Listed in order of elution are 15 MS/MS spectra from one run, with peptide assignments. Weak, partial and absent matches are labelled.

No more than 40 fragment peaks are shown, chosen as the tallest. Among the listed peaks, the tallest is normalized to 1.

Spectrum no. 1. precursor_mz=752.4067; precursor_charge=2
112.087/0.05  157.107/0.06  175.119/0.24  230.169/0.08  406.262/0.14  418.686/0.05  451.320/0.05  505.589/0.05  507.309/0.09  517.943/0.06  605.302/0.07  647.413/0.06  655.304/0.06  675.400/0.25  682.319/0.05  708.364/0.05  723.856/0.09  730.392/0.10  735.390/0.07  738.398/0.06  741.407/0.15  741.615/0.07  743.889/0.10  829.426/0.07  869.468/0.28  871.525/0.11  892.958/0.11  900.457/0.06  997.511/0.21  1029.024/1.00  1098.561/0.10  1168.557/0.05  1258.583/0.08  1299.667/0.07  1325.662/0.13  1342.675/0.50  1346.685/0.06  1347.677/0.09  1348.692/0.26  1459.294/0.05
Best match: (tmtpro)-TTPAPVNQTDR (high)
Modified residues: a TMTpro tag on the N-terminus
Formula: C57[13C]7H107N17[15N]2O22
Theoretical neutral mass: 1502.8014 Da
Matched intensity: 28%
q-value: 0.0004
Organism: Homo sapiens
Explained peaks: 112.087 [imm. R-NH3], 175.119 [y1], 406.262 [b1], 507.309 [b2], 655.304 [PVNQTD internal], 675.400 [b4], 743.889 [p-NH3++], 829.426 [y7], 871.525 [b6], 900.457 [y8], 997.511 [y9], 1098.561 [y10]

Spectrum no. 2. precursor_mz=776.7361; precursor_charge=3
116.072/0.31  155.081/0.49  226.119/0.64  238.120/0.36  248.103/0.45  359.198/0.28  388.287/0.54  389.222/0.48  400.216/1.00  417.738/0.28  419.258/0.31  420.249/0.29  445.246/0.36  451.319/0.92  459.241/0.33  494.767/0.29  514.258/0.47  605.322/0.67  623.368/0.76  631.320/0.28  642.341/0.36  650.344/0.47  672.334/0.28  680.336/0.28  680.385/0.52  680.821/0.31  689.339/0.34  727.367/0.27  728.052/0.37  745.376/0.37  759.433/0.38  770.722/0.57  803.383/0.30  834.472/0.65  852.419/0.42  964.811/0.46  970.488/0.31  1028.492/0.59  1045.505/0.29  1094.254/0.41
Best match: (tmtpro)-NGETGPQGPPGPTGPGGDK(tmtpro) (fairly high)
Modified residues: a TMTpro tag on the N-terminus and a TMTpro tag on K19
Formula: C87[13C]14H160N24[15N]4O34
Theoretical neutral mass: 2327.2003 Da
Matched intensity: 51%
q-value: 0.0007
Organism: Homo sapiens
Explained peaks: 155.081 [GP internal], 226.119 [PQ internal], 389.222 [y5++], 417.738 [y6++], 419.258 [b1], 451.319 [y1], 605.322 [b3], 623.368 [y3], 642.341 [y11++], 680.385 [y4], 689.339 [b4-NH3], 745.376 [b5-H2O], 759.433 [y5-H2O], 770.722 [p-H2O+++], 834.472 [y6], 970.488 [b7-H2O], 1028.492 [b8-NH3], 1045.505 [b8]

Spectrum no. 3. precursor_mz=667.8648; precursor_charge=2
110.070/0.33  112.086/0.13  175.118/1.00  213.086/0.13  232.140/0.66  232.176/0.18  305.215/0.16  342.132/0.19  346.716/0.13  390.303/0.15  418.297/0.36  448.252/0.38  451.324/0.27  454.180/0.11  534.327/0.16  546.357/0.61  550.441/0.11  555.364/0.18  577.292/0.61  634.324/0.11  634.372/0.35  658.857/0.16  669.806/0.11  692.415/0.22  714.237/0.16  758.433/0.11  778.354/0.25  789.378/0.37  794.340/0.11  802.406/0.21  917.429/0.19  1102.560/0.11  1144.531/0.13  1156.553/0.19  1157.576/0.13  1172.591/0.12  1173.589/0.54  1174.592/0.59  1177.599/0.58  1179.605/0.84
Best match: (tmtpro)-LGAPDESSVR (high)
Modified residues: a TMTpro tag on the N-terminus
Formula: C50[13C]7H96N14[15N]2O20
Theoretical neutral mass: 1333.7162 Da
Matched intensity: 37%
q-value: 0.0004
Organism: Homo sapiens
Explained peaks: 112.086 [imm. R-NH3], 175.118 [y1], 305.215 [tag ion], 390.303 [a1], 418.297 [b1], 448.252 [y4], 546.357 [b3], 577.292 [y5], 658.857 [p-H2O++], 758.433 [b5], 789.378 [y7], 917.429 [y9]

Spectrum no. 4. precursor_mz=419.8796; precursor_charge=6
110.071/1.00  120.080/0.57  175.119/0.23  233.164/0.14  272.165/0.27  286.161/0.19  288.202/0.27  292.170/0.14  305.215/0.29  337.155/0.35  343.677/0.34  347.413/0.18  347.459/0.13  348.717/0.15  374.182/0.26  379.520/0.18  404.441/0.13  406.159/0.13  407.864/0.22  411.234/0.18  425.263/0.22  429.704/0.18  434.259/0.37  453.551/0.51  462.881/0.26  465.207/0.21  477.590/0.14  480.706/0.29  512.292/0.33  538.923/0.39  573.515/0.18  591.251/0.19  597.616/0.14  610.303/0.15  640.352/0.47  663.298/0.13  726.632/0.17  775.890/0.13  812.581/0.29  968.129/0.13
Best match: (tmtpro)-EHDYRDEHLDFIQSHLR (high)
Modified residues: a TMTpro tag on the N-terminus
Formula: C104[13C]7H165N31[15N]2O34
Theoretical neutral mass: 2513.2372 Da
Matched intensity: 52%
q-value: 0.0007
Organism: Homo sapiens
Explained peaks: 110.071 [imm. H], 120.080 [imm. F], 175.119 [y1], 286.161 [b2++], 288.202 [y2], 305.215 [tag ion], 343.677 [b3++], 374.182 [b6+++], 425.263 [y3], 434.259 [b1], 462.881 [b8+++], 512.292 [y4], 538.923 [b10+++], 610.303 [y14+++], 640.352 [y5]

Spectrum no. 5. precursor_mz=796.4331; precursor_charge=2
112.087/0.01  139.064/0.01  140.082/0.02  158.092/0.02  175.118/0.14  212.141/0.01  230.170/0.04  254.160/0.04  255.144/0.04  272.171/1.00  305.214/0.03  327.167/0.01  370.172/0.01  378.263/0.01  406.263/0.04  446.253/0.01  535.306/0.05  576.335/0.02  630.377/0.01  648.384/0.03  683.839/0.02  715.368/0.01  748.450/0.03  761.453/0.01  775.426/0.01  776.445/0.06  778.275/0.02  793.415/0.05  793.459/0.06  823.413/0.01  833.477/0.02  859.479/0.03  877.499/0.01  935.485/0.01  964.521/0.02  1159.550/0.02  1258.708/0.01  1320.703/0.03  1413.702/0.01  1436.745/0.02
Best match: (tmtpro)-TELQTITNDPR (high)
Modified residues: a TMTpro tag on the N-terminus
Formula: C61[13C]7H115N17[15N]2O24
Theoretical neutral mass: 1590.8538 Da
Matched intensity: 79%
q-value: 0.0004
Organism: Homo sapiens
Explained peaks: 112.087 [imm. R-NH3], 158.092 [y1-NH3], 175.118 [y1], 254.160 [y2-H2O], 255.144 [y2-NH3], 272.171 [y2], 305.214 [tag ion], 370.172 [y3-NH3], 378.263 [a1], 406.263 [b1], 535.306 [b2], 630.377 [b3-H2O], 648.384 [b3], 715.368 [y6], 748.450 [a4], 776.445 [b4], 859.479 [b5-H2O], 877.499 [b5], 1320.703 [b9]

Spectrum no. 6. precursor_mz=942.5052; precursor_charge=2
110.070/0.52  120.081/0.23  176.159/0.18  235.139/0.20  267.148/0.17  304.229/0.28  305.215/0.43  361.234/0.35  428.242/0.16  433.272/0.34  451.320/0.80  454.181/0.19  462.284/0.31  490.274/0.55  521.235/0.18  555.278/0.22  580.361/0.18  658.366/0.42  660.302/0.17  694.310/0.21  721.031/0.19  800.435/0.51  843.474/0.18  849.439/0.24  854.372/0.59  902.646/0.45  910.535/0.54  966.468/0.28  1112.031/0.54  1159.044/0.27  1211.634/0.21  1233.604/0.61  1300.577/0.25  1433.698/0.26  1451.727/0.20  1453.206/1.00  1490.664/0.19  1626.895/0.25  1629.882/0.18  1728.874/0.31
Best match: (tmtpro)-QPVADDTC(cam)LEK(tmtpro) (fairly high)
Modified residues: a TMTpro tag on the N-terminus, carbamidomethylation on C8 and a TMTpro tag on K11
Formula: C68[13C]14H136N16[15N]4O27S
Theoretical neutral mass: 1882.9956 Da
Matched intensity: 17%
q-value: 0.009
Organism: Homo sapiens
Explained peaks: 305.215 [tag ion], 433.272 [b1], 451.320 [y1], 580.361 [y2], 1433.698 [b10], 1451.727 [y10]

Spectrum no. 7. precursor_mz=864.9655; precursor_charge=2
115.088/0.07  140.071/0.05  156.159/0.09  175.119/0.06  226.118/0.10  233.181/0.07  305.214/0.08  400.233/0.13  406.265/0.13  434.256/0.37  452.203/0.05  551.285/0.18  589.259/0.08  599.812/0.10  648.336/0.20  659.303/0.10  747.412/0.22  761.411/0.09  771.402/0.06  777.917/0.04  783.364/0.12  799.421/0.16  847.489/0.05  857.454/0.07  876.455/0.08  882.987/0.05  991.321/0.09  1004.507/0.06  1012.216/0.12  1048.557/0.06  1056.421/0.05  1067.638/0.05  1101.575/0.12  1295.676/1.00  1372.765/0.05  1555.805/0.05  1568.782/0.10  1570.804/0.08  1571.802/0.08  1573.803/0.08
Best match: (tmtpro)-EPPPGAEAYIPQR (high)
Modified residues: a TMTpro tag on the N-terminus
Formula: C72[13C]7H122N18[15N]2O23
Theoretical neutral mass: 1727.9167 Da
Matched intensity: 61%
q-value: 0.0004
Organism: Homo sapiens
Explained peaks: 175.119 [y1], 226.118 [PQ internal], 305.214 [tag ion], 400.233 [y3], 406.265 [a1], 434.256 [b1], 551.285 [y10++], 589.259 [PGAEAY internal], 599.812 [y11++], 648.336 [y12++], 747.412 [y6], 876.455 [y7], 1004.507 [y9], 1101.575 [y10], 1295.676 [y12]

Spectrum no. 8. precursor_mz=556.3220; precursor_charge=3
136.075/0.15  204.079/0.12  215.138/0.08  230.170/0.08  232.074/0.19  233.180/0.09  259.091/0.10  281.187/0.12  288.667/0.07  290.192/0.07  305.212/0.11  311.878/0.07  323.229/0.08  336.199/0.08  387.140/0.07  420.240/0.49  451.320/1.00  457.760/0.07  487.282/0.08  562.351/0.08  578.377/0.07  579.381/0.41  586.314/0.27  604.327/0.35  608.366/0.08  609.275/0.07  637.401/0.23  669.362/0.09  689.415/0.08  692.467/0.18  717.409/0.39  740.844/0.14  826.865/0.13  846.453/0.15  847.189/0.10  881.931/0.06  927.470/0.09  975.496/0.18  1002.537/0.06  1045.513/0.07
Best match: (tmtpro)-DPSLEEIQK(tmtpro) (high)
Modified residues: a TMTpro tag on the N-terminus and a TMTpro tag on K9
Formula: C61[13C]14H125N13[15N]4O24
Theoretical neutral mass: 1665.9434 Da
Matched intensity: 60%
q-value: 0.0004
Organism: Homo sapiens
Explained peaks: 259.091 [EE internal], 290.192 [y2++], 305.212 [tag ion], 420.240 [b1], 451.320 [y1], 562.351 [y2-NH3], 579.381 [y2], 586.314 [b3-H2O], 604.327 [b3], 689.415 [a4], 692.467 [y3], 717.409 [b4], 846.453 [b5], 975.496 [b6]

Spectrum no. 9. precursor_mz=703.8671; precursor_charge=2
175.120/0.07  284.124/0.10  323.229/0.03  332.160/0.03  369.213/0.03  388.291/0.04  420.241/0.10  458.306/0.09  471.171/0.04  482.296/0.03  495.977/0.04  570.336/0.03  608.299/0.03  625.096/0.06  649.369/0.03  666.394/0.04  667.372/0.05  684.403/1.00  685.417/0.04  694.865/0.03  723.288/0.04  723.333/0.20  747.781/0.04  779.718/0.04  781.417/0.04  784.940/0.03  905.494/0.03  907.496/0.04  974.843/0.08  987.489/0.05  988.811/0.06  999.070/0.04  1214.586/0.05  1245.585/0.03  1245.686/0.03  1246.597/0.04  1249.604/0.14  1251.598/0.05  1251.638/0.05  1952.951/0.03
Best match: (tmtpro)-DGMDPEGLLR (high)
Modified residues: a TMTpro tag on the N-terminus
Formula: C53[13C]7H100N14[15N]2O20S
Theoretical neutral mass: 1405.7196 Da
Matched intensity: 61%
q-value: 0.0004
Organism: Homo sapiens
Explained peaks: 175.120 [y1], 284.124 [PEG internal], 420.241 [b1], 458.306 [y4], 608.299 [b3], 666.394 [y6-H2O], 667.372 [y6-NH3], 684.403 [y6], 694.865 [p-H2O++], 723.333 [b4], 781.417 [y7-H2O], 987.489 [y9], 1214.586 [b9-H2O]

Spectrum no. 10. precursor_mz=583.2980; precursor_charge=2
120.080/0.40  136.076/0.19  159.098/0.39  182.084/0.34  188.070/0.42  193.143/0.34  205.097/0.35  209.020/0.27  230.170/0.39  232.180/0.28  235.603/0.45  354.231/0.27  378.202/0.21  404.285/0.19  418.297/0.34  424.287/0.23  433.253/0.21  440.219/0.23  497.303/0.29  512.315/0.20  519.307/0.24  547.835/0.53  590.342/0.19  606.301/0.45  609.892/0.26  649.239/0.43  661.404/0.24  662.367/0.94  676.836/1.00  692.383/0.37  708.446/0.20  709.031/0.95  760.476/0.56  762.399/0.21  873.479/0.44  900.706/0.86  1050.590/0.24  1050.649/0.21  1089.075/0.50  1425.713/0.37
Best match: (tmtpro)-LEDPAMW (fairly high)
Modified residues: a TMTpro tag on the N-terminus
Formula: C47[13C]7H81N9[15N]2O15S
Theoretical neutral mass: 1164.5810 Da
Matched intensity: 11%
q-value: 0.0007
Organism: Homo sapiens
Explained peaks: 205.097 [y1], 418.297 [b1], 662.367 [b3]

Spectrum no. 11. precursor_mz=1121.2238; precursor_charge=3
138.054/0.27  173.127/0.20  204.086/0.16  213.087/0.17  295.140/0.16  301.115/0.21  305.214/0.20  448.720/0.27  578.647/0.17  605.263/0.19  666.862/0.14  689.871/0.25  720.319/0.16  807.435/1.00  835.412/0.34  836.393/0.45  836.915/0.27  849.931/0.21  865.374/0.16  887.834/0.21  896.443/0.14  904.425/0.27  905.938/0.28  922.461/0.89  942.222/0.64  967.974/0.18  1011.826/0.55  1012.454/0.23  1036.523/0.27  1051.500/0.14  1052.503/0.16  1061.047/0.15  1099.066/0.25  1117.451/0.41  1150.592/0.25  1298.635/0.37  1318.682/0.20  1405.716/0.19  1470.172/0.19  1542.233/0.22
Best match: (tmtpro)-QTADDSLSLTSPNTESIFVEDPYTASLR (low)
Explained peaks: 305.214 [tag ion], 807.435 [y7], 835.412 [b5], 904.425 [b6-H2O], 922.461 [b6], 1051.500 [y9], 1052.503 [y9 isotope], 1150.592 [y10], 1318.682 [b10-H2O], 1405.716 [b11-H2O]

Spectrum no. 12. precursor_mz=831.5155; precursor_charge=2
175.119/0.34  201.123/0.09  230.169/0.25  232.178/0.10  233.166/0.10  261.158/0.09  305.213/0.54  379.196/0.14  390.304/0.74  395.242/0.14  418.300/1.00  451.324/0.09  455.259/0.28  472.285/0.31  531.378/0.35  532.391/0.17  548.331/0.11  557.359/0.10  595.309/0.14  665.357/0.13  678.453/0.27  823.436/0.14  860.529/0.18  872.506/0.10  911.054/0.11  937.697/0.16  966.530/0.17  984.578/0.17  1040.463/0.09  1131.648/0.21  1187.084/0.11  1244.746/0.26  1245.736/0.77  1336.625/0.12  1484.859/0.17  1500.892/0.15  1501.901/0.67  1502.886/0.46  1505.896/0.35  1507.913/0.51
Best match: (tmtpro)-ILFIGGITAPTVR (fairly high)
Modified residues: a TMTpro tag on the N-terminus
Formula: C72[13C]7H133N17[15N]2O19
Theoretical neutral mass: 1661.0201 Da
Matched intensity: 43%
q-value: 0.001
Organism: Homo sapiens
Explained peaks: 175.119 [y1], 305.213 [tag ion], 390.304 [a1], 418.300 [b1], 455.259 [y4-NH3], 472.285 [y4], 531.378 [b2], 678.453 [b3], 984.578 [y10], 1131.648 [y11], 1244.746 [y12]

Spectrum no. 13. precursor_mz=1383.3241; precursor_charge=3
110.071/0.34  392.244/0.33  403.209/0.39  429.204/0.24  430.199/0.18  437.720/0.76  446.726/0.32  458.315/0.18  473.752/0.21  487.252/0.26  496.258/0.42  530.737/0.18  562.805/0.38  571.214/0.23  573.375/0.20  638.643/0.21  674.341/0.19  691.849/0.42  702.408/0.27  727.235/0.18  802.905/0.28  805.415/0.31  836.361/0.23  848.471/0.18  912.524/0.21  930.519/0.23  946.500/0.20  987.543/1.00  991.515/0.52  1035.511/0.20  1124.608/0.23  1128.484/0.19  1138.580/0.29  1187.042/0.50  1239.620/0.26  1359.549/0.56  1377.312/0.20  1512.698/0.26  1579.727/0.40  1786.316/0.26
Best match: (tmtpro)-SGQNNSVFTLYELTNGEDTEDEEFHGLDEATLLR (fairly high)
Modified residues: a TMTpro tag on the N-terminus
Formula: C172[13C]7H272N44[15N]2O67
Theoretical neutral mass: 4146.9466 Da
Matched intensity: 50%
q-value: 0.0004
Organism: Homo sapiens
Explained peaks: 110.071 [imm. H], 392.244 [b1], 562.805 [y10++], 573.375 [y5], 674.341 [b4-NH3], 691.849 [y12-H2O++], 702.408 [y6], 805.415 [b5], 912.524 [y8-H2O], 930.519 [y8], 987.543 [y9], 991.515 [b7], 1124.608 [y10], 1138.580 [b8], 1187.042 [y21-H2O++], 1239.620 [b9], 1377.312 [p-H2O+++], 1786.316 [y31++]

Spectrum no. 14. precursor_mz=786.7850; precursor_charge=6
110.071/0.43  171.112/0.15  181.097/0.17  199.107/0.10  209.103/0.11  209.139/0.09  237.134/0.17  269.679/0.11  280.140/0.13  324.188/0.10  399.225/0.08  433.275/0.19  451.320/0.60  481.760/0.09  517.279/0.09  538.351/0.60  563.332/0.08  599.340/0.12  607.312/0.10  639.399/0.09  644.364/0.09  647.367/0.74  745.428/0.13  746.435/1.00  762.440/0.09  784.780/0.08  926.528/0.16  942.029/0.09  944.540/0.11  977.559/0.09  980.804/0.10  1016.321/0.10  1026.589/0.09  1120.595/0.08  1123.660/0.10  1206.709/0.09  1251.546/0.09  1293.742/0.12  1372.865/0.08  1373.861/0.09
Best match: (tmtpro)-QVDVPTLTGAFGILAAHVPTLQVLRPGLVVVHAEDGTTSK(tmtpro) (low)
Explained peaks: 110.071 [imm. H], 171.112 [GI internal], 181.097 [PT-H2O internal], 199.107 [PT internal], 209.103 [AH internal], 209.139 [HV-CO internal], 237.134 [HV internal], 269.679 [y2++], 280.140 [AAH internal], 433.275 [b1], 451.320 [y1], 538.351 [y2], 639.399 [y3], 647.367 [b3], 746.435 [b4], 926.528 [b6-H2O], 944.540 [b6]

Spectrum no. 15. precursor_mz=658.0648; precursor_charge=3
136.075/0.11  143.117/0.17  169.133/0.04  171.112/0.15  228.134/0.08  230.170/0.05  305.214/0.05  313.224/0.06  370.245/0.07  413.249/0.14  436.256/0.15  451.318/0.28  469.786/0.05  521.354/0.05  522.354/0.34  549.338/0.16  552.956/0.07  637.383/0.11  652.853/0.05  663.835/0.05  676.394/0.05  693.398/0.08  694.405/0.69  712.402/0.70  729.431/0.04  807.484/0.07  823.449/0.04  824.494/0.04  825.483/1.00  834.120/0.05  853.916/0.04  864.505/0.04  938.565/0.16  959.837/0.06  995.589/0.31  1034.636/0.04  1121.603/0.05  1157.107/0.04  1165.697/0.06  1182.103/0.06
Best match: (tmtpro)-MLYLIGLGLGDAK(tmtpro) (high)
Modified residues: a TMTpro tag on the N-terminus and a TMTpro tag on K13
Formula: C79[13C]14H156N16[15N]4O23S
Theoretical neutral mass: 1971.1724 Da
Matched intensity: 80%
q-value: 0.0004
Organism: Homo sapiens
Explained peaks: 136.075 [imm. Y], 143.117 [IG-CO internal], 171.112 [IG internal], 228.134 [GLG internal], 305.214 [tag ion], 436.256 [b1], 451.318 [y1], 522.354 [y2], 549.338 [b2], 637.383 [y3], 676.394 [y4-H2O], 694.405 [y4], 712.402 [b3], 807.484 [y5], 825.483 [b4], 864.505 [y6], 938.565 [b5], 995.589 [b6], 1165.697 [b8]

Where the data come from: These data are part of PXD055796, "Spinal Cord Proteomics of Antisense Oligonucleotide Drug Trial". The biological source of the sample is Homo sapiens. Recorded for this sample: run type: fraction series; material: spinal cord tissue; extract: high-pH reversed-phase peptide fraction; fraction: 55. The protease here was trypsin. The mass spectrometer used was Orbitrap Astral, with HCD as the fragmentation method.